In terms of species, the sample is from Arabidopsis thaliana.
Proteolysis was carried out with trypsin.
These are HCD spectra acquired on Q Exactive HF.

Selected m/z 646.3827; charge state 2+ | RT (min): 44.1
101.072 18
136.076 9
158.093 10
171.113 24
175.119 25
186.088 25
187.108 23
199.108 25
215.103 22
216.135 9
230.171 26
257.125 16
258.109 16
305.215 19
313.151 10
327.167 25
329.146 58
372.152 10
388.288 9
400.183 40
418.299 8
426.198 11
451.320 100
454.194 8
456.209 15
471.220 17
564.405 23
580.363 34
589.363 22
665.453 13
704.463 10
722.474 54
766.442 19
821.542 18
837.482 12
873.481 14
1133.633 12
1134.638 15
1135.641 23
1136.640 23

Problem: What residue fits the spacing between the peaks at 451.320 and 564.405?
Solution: Difference 113.085, in line with leucine or isoleucine (L/I) (residue mass 113.084).

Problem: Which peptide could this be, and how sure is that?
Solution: {"DVNAAVGTIK[+304.2071]": "99%"}

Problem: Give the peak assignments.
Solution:
y1	451.320
y2	564.405
y3	665.453
y4	722.474
y5	821.542
b2	215.103
b3	329.146
b4	400.183
b5	471.220
y4-H2O	704.463
b5-NH3	454.194
a2	187.108
int(NA-CO)	158.093
int(AV)	171.113
int(NA)	186.088
int(NAA)	257.125
tag ion	305.215

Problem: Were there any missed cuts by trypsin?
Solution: Missed sites: 0.

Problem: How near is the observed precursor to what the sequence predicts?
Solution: The error is +3.1 ppm relative to the theoretical m/z of 646.3807.

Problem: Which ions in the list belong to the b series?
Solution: b2, b3, b4 and b5.

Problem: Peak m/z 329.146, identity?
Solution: mz=329.146; ion=b3; description=the first 3 residues (DVN), charge 1+